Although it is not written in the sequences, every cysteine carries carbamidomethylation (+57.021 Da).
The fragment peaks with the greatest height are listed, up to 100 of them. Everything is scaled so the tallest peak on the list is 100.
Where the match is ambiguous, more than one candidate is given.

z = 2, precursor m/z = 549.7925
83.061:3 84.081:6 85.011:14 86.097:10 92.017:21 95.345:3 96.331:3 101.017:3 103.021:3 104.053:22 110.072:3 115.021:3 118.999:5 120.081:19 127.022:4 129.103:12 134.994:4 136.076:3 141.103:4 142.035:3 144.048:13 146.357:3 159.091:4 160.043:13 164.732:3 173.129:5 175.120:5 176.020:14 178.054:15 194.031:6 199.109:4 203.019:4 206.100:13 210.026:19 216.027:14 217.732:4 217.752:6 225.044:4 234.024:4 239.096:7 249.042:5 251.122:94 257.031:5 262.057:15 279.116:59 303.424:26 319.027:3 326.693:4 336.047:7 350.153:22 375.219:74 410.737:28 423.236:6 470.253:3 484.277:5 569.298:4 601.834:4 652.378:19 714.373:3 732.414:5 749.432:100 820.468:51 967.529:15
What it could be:
  MFAPTKTFR: secure
Modified residues: none; Formula: C51H79N13O12S; Calculated monoisotopic mass: 1097.5692 Da; Error: +1.1 ppm; From protein: Large ribosomal subunit protein uL4 C-terminal domain-containing protein (Dvir\GJ10395, B4M6G6); Location: 104-112; Protein's organism: Drosophila virilis
Peak labels: y6 (749.432) | a2 (251.122) | y6++ (375.219) | b2 (279.116) | y7 (820.468) | y7++ (410.737) | b3 (350.153) | immonium M (104.053) | immonium F (120.081) | y5 (652.378) | y8 (967.529) | y3 (423.236) | immonium K-NH3 (84.081) | y8++ (484.277) | y1 (175.120) | y5++ (326.693) | int PT (199.109)

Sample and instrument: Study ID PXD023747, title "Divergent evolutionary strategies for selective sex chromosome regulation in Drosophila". The sample analysed here came from Drosophila virilis. The study asks how the dosage compensation complex selects X-chromosome binding sites in Drosophila virilis compared with D. melanogaster. FLAG-tagged virilis MSL2 was affinity-purified and its interacting proteins identified by label-free mass spectrometry against FLAG-only control pull-downs, with 4 biological replicates each. Protease: trypsin. Measured on Q Exactive HF (HCD).